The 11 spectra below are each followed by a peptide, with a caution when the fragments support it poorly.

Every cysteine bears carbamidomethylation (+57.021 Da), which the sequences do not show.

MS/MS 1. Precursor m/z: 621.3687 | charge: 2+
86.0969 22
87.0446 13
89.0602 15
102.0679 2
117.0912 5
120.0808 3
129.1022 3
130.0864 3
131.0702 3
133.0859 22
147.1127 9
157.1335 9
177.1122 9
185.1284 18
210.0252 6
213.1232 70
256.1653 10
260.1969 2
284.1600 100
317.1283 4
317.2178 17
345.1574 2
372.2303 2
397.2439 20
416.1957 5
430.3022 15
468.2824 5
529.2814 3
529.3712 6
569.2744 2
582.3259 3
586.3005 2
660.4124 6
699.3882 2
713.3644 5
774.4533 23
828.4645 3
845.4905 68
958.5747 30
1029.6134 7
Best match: (+27.99)-ALAIANMVLGLK (fairly high)
Matched intensity: 82%
Peak labels: b3 (284.1600), b2 (213.1232), y8 (845.4905), y9 (958.5747), y7 (774.4533), imm. L/I (86.0969), b4 (397.2439), a2 (185.1284), y3 (317.2178), y4 (430.3022), a3 (256.1653), y1 (147.1127), y10 (1029.6134), y5 (529.3712), y6 (660.4124), b5 (468.2824), b7 (713.3644), int. ANMV (416.1957), int. ANM (317.1283), y1-NH3 (130.0864), y8-NH3 (828.4645), b6 (582.3259), y1-H2O (129.1022), y2 (260.1969), int. NMV (345.1574)

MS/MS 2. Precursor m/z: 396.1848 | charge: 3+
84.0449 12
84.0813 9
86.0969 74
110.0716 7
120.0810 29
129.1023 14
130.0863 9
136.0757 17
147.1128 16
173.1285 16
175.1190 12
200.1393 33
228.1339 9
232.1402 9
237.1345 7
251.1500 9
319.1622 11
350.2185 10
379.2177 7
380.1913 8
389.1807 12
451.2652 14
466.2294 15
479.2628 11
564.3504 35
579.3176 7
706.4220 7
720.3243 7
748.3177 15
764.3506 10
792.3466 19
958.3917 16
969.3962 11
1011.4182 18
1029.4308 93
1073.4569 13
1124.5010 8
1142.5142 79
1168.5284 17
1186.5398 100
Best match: LATPELEYGR with a calcium ion in place of two protons (+37.947 Da); the site is not settled (very low)
Peak labels: prec (1186.5398), imm. L/I (86.0969), b7 (792.3466), imm. Y (136.0757), y9 (1073.4569), y1 (175.1190), imm. E-H2O (84.0449), a7 (764.3506), y2 (232.1402)

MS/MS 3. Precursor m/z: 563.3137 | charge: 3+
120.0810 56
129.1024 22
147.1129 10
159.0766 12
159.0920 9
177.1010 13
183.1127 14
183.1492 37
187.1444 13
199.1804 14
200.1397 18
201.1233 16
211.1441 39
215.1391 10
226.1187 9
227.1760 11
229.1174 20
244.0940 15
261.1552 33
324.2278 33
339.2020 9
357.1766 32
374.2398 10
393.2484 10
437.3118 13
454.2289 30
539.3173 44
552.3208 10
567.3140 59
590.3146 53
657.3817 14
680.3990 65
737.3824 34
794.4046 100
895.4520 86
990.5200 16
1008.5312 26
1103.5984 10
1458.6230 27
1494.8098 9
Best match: LDQPIILTGFS(+27.99)TLNK (low); or LDQPIILTGFST(+27.99)LNK (very low)
Same sequence; the site is what is uncertain.
Peak labels, taking the likeliest candidate: y7 (794.4046), y8 (895.4520), b6 (680.3990), b5 (567.3140), imm. F (120.0810), y5 (590.3146), a5 (539.3173), int. PI (211.1441), int. PI-CO (183.1492), y6 (737.3824), y2 (261.1552), int. PII (324.2278), b3 (357.1766), b4 (454.2289), y9 (1008.5312), y1-H2O (129.1024), b2 (229.1174), y9-H2O (990.5200), a2 (201.1233), int. DQ (244.0940), int. II-CO (199.1804), y12-H2O++ (657.3817), int. LT-CO (187.1444), int. PIIL (437.3118), int. TG (159.0766), int. II (227.1760), int. LT (215.1391), y1 (147.1129), y3 (374.2398), int. QP (226.1187), int. QPI (339.2020)

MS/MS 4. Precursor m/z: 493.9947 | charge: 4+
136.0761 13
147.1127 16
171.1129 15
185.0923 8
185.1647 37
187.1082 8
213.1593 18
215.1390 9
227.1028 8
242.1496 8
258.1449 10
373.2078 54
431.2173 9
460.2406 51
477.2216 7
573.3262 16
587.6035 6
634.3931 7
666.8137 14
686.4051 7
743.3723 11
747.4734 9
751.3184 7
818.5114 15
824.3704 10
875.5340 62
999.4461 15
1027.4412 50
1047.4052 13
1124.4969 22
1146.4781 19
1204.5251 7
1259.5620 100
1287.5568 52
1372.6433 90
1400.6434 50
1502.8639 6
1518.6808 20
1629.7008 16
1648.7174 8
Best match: IVLEADGYQPYLISPEK plus a calcium ion in place of two protons (+37.947 Da), site not determined (fairly high)
Peak labels: a11 (1259.5620), a12 (1372.6433), y3 (373.2078), b11 (1287.5568), y4 (460.2406), b12 (1400.6434), b9 (1027.4412), a2 (185.1647), b10 (1124.4969), y13 (1518.6808), b2 (213.1593), y14-H2O (1629.7008), y1 (147.1127), y5 (573.3262), a9 (999.4461), imm. Y (136.0761), y14++ (824.3704), y2-H2O (258.1449), y3++ (187.1082), int. PE (227.1028), int. SP (185.0923), y6 (686.4051)

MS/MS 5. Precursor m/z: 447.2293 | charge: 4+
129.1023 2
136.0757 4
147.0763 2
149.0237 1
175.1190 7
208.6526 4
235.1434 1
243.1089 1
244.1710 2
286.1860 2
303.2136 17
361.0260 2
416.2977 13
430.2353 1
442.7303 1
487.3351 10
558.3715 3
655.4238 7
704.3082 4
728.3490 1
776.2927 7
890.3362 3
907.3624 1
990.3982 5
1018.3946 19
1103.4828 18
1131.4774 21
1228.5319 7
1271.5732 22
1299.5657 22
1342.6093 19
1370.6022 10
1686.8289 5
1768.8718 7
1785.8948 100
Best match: VYNVFDNQLPAALKR + a calcium ion in place of two protons (+37.947 Da) (site open) (fairly high)
Peak labels: prec (1785.8948), a11 (1271.5732), b11 (1299.5657), b9 (1131.4774), a12 (1342.6093), b8 (1018.3946), a9 (1103.4828), y2 (303.2136), y3 (416.2977), b12 (1370.6022), y4 (487.3351), y1 (175.1190), b6 (776.2927), y6 (655.4238), b10 (1228.5319), y14 (1686.8289), a8 (990.3982), imm. Y (136.0757), y3++ (208.6526), b7 (890.3362), y5 (558.3715), y4++ (244.1710), y2-NH3 (286.1860), a2 (235.1434), int. NQ (243.1089), prec-H2O++++ (442.7303)

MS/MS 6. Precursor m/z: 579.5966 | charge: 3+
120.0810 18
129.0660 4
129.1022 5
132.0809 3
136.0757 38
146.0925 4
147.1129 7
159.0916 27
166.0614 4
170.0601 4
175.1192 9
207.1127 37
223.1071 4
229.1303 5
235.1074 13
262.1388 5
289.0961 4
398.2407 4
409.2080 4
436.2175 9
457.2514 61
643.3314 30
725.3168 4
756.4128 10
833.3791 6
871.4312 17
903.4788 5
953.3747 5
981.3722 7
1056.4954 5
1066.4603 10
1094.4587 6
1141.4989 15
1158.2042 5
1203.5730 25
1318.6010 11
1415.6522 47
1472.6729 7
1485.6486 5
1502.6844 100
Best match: none found

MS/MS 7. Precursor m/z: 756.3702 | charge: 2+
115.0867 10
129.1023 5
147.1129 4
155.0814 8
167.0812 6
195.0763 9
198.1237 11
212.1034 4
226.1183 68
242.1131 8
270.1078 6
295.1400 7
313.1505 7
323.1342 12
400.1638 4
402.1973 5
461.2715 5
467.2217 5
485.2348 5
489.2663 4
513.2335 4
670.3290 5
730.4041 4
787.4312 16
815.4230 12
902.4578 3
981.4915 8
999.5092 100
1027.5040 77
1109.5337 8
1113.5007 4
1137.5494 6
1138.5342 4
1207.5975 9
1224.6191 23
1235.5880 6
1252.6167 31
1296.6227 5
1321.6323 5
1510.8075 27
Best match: unidentified

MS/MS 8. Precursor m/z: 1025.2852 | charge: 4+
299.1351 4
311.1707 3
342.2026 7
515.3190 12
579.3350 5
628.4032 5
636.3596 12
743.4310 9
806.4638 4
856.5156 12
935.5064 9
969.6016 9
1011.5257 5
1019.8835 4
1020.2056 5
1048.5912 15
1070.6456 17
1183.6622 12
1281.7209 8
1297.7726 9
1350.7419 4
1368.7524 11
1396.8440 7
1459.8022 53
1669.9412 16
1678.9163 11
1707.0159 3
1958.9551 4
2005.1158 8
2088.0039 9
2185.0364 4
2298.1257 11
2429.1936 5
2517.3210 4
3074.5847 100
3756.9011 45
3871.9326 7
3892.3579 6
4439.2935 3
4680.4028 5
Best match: LLDPGSSFLELSQLAGHELYEEPLPSGGIIT(+27.99)GIGPIHGR (low)
Peak labels: y15 (1459.8022), y36 (3756.9011), y17 (1669.9412), y10 (1048.5912), y6 (636.3596), y9 (935.5064), y37 (3871.9326), b3 (342.2026), b22 (2429.1936), y5 (579.3350), y8 (806.4638), int. PSGG (299.1351)

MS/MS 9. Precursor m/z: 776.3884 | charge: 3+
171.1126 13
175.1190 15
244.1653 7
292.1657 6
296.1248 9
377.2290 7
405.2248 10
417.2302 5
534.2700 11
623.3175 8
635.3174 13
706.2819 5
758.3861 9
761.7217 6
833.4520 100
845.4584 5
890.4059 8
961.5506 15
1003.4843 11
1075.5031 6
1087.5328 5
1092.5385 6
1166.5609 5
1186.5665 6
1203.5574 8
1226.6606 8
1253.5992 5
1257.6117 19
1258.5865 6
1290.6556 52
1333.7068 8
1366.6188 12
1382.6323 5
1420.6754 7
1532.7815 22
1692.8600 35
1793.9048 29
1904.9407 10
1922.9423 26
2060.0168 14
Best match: GPLHETPIS(+27.99)DQYKPLGYLDR (fairly high)
Matched intensity: 63%
Peak labels: y7 (833.4520), y14 (1692.8600), y15 (1793.9048), y16 (1922.9423), y1 (175.1190), y8 (961.5506), y17 (2060.0168), b6 (635.3174), int. LG (171.1126), b12 (1366.6188), b5 (534.2700), y16-H2O (1904.9407), b4 (405.2248), y5 (623.3175), b11 (1203.5574), a4 (377.2290), int. YK (292.1657), b10 (1075.5031), y7++ (417.2302), b8 (845.4584)

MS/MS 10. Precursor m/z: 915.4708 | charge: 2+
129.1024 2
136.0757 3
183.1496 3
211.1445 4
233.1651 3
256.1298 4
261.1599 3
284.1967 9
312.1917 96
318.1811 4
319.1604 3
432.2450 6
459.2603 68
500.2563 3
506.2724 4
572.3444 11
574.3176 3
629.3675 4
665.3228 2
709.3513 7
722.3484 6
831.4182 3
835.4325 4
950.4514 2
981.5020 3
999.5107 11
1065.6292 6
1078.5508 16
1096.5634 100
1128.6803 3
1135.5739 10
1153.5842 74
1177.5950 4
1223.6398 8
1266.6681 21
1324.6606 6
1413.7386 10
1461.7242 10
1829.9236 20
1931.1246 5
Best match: no confident match

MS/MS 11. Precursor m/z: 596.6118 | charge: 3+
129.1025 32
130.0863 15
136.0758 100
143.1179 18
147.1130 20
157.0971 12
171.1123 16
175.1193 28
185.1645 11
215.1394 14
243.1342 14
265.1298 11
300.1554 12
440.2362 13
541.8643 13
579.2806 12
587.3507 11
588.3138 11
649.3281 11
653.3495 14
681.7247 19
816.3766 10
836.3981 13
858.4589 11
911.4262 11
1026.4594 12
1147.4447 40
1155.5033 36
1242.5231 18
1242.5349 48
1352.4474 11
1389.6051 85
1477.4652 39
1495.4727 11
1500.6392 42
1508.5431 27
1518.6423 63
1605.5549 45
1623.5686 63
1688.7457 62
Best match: no reliable match

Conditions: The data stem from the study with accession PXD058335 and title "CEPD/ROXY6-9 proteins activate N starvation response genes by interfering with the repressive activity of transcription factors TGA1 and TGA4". The sample was obtained from Arabidopsis thaliana. Digestion: trypsin. Spectra were acquired on Q Exactive HF. Processing: isotope clusters collapsed and converted to charge 1; other peaks left as measured.